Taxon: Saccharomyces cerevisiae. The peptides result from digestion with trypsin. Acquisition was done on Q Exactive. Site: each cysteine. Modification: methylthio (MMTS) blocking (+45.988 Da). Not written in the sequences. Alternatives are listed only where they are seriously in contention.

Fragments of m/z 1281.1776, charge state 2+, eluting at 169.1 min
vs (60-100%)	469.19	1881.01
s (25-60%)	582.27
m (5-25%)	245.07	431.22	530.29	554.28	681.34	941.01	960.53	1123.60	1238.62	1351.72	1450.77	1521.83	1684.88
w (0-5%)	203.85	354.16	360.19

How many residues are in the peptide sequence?
Its length is 22 residues.

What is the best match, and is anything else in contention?
[-17.0265]-QIEDLVPVYAVLDYTNSEIIKR
Confidence: very high
Other contenders: n/a

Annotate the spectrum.
245.07	int ED
354.16	b3
360.19	int PVY
431.22	int PVYA
469.19	b4
530.29	int PVYAV
554.28	a5
582.27	b5
681.34	b6
941.01	y16++
960.53	y8
1123.60	y9
1238.62	y10
1351.72	y11
1450.77	y12
1521.83	y13
1684.88	y14
1881.01	y16

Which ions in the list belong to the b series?
b3, b4, b5 and b6.

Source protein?
Acetolactate synthase small subunit, mitochondrial (ILV6, P25605), residues 138 to 159.

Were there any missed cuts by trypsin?
1, on the C-terminal side of K21.

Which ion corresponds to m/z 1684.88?
At m/z 1684.88: y14, corresponding to the last 14 residues (YAVLDYTNSEIIKR), charge 1+.